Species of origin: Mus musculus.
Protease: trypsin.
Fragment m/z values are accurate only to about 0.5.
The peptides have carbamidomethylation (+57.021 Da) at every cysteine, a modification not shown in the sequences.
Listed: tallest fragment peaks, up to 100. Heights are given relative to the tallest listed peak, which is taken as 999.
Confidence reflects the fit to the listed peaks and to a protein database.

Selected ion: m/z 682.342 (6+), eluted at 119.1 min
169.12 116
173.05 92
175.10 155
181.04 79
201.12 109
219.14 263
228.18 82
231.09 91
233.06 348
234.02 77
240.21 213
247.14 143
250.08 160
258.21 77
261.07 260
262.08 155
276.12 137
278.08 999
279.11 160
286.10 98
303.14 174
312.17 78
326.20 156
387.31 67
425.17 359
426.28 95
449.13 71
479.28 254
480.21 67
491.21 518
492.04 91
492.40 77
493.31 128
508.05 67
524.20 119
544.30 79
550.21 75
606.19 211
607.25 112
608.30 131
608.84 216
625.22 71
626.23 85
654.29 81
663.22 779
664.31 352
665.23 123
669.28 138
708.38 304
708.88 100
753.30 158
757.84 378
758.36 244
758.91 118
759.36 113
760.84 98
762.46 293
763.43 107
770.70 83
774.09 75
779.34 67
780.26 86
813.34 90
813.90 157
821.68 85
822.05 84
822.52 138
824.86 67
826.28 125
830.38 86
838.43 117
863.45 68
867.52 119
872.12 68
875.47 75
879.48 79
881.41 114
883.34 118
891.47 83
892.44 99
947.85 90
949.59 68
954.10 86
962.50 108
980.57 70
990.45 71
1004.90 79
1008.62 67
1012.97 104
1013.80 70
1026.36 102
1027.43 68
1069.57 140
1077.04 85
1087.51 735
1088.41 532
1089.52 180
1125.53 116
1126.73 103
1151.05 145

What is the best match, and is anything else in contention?
  YNFVTPLTHMVVTKPEGQEQFQVAEKPVEVGDGMQR - confident, 99%

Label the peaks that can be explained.
175.10 = y(1), 250.08 = a(2), 261.07 = b(2)-NH3, 278.08 = b(2), 286.10 = y(2)-NH3, 303.14 = y(2), 425.17 = b(3), 426.28 = b(3) 13C, 491.21 = y(4), 492.04 = y(4) 13C, 524.20 = b(4), 544.30 = y(10)++, 606.19 = y(5), 608.30 = y(11)++ or b(5)-NH3, 625.22 = b(5), 663.22 = y(6), 664.31 = y(6) 13C, 708.38 = y(13)++, 757.84 = y(14)++, 762.46 = y(7), 763.43 = y(7) 13C, 822.05 = y(15)++, 891.47 = y(8), 990.45 = y(9), 1087.51 = y(10), 1088.41 = y(10) 13C, 1151.05 = b(20)++

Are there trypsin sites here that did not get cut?
Count: 0.

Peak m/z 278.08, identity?
m/z 278.08 is b(2): the first 2 residues (YN), charge 1+.

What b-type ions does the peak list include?
b2, b3, b4, b5 and b20.